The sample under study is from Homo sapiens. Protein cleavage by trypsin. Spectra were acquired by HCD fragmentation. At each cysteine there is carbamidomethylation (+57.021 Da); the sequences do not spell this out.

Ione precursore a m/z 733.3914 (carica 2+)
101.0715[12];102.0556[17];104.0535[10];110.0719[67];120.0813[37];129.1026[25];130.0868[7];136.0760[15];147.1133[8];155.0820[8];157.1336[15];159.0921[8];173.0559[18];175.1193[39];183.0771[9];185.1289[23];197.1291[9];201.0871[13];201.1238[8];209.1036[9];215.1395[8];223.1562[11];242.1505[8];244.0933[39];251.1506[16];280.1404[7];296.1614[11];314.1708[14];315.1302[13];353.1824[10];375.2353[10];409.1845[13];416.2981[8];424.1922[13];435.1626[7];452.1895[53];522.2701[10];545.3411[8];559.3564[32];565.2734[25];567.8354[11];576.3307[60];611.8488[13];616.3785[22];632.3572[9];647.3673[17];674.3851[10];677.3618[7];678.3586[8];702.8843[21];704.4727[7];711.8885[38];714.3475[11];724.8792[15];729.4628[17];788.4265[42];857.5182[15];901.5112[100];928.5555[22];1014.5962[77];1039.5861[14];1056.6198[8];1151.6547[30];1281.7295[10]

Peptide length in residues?
It has 13 residues.

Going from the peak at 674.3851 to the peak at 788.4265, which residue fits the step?
That is a gap of 114.0414, so it matches asparagine (N) (residue mass 114.0429).

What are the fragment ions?
175.1193: y1, 375.2353: y3, 559.3564: y5, 674.3851: y6, 788.4265: y7, 901.5112: y8, 1014.5962: y9, 1151.6547: y10, 576.3307: y10++, 611.8488: y11++, 647.3673: y12++, 173.0559: b1, 244.0933: b2, 315.1302: b3, 452.1895: b4, 565.2734: b5, 678.3586: b6, 424.1922: a4, 724.8792: parent-NH3++, 157.1336: int. AL-CO, 185.1289: int. AL, 201.1238: int. LS, 209.1036: int. AH, 223.1562: int. HL-CO, 251.1506: int. HL, 280.1404: int. AAH, 102.0556: immonium E, 110.0719: immonium H

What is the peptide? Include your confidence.
1. (carb)-EAAHLLNDALSIR: very strong

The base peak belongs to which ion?
m/z: 901.5112 | Ion: y8 | Description: the last 8 residues (LNDALSIR), charge 1+

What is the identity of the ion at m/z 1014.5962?
m/z 1014.5962 represents y9, namely the last 9 residues (LLNDALSIR), charge 1+.

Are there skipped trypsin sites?
No site was missed.

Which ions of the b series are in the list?
b1, b2, b3, b4, b5 and b6.